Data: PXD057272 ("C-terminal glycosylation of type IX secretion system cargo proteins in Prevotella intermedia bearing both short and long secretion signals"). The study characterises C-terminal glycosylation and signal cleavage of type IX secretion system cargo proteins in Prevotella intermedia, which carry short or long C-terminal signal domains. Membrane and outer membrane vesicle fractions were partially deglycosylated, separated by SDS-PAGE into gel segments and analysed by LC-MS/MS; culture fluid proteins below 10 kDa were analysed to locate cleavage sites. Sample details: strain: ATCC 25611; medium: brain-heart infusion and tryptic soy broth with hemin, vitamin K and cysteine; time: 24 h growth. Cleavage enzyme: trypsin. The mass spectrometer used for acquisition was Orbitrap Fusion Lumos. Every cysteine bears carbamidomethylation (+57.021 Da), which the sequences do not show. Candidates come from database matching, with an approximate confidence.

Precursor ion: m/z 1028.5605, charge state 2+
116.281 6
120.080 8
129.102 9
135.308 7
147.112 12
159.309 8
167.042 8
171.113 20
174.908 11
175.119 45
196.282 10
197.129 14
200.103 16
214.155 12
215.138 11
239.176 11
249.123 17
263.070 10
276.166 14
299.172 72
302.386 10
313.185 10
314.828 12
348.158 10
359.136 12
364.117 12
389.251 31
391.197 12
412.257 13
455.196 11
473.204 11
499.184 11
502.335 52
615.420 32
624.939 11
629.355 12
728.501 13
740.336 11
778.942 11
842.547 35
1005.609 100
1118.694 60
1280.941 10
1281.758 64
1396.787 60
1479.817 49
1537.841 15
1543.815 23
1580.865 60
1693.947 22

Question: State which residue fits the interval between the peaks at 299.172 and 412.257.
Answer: The observed gap, 113.085, agrees with the residue mass of leucine or isoleucine (L/I), 113.084.

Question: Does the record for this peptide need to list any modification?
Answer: Yes, namely oxidation on M6.

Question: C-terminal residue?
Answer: It is arginine (R).

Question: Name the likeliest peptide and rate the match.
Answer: VAQLTM(ox)DYIYNIIILTR (0.99)

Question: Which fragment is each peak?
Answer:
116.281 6 ?
120.080 8 ?
129.102 9 ?
135.308 7 ?
147.112 12 ?
159.309 8 ?
167.042 8 ?
171.113 20 b2
174.908 11 ?
175.119 45 y1
196.282 10 ?
197.129 14 internal LT-18
200.103 16 internal AQ
214.155 12 ?
215.138 11 internal LT
239.176 11 ?
249.123 17 ?
263.070 10 internal M(ox)D
276.166 14 y2
299.172 72 b3
302.386 10 ?
313.185 10 internal AQL
314.828 12 ?
348.158 10 ?
359.136 12 ?
364.117 12 internal TM(ox)D
389.251 31 y3
391.197 12 internal IYN
412.257 13 b4
455.196 11 ?
473.204 11 ?
499.184 11 ?
502.335 52 y4
615.420 32 y5
624.939 11 ?
629.355 12 ?
728.501 13 y6
740.336 11 ?
778.942 11 ?
842.547 35 y7
1005.609 100 y8
1118.694 60 y9
1280.941 10 ?
1281.758 64 y10
1396.787 60 y11
1479.817 49 y12-64
1537.841 15 ?
1543.815 23 y12
1580.865 60 y13-64
1693.947 22 y14-64

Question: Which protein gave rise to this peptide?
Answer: Glycosyl transferase family 2 (PIOMA14_I_0174, A0A0S3UGU3), residues 260 to 276 (shared; other genes: 12).

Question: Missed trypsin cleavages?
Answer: No missed sites.